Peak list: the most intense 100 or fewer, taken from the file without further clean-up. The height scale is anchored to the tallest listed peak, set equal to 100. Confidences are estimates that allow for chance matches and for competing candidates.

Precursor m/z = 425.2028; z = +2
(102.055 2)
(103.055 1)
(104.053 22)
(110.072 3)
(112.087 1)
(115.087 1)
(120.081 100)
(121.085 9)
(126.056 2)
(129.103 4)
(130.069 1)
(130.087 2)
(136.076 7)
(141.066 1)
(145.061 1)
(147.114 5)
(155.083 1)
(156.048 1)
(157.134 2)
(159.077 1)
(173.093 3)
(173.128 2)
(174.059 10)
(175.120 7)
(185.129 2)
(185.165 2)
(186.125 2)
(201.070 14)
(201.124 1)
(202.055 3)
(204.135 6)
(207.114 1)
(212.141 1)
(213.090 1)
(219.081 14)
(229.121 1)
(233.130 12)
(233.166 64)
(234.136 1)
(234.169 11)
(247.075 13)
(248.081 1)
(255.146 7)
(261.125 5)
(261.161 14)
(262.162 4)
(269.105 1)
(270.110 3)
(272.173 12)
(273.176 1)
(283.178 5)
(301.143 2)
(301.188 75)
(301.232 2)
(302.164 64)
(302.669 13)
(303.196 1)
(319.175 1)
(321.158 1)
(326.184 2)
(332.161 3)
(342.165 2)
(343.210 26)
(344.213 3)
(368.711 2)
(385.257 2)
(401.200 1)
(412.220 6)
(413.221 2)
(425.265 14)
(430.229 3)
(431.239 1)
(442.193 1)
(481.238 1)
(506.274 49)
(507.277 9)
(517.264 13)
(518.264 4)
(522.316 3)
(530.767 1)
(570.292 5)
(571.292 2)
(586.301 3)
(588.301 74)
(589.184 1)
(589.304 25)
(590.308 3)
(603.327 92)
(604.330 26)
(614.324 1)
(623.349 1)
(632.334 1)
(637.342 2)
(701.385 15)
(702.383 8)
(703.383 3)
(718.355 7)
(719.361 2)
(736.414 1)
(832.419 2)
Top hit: MDPYAPR
Assignment confidence: very strong
Mods: none
Bonds covered: 6 of 6
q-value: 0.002
Source protein: Fumarate hydratase subunit beta (SAMN02745219_00423, A0A1M6BK65)
Position in protein: 85-91
Residues the ladder does not order: none
Interpreted peaks: 175.120 (y1 +R); 272.173 (y2 +P); 343.210 (y3 +A); 506.274 (y4 +Y); 603.327 (y5 +P); 302.164 (y5 2+); 718.355 (y6 +D); 247.075 (b2 +MD); 255.146 (y2-NH3); 326.184 (y3-NH3); 586.301 (y5-NH3); 219.081 (a2); 332.161 (internal-PYA); 104.053 (imm(M)); 112.087 (imm(R-NH3)); 136.076 (imm(Y)); 248.081 (b2 isotope); 273.176 (y2 isotope); 302.669 (y5 2+ isotope); 344.213 (y3 isotope); 507.277 (y4 isotope); 604.330 (y5 isotope); 719.361 (y6 isotope)

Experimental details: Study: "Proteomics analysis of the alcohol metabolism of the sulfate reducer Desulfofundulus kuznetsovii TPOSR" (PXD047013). Species: Desulfofundulus sp. TPOSR. Recorded for this sample: strain: TPOSR (DSM 110707); genome: GCF_011393055.1; material: cells; treatment: lactate (20 mM) as electron donor; time: mid-exponential phase. Enzyme used for proteolysis: trypsin. Instrument: Orbitrap Exploris 480 (fragmentation by HCD).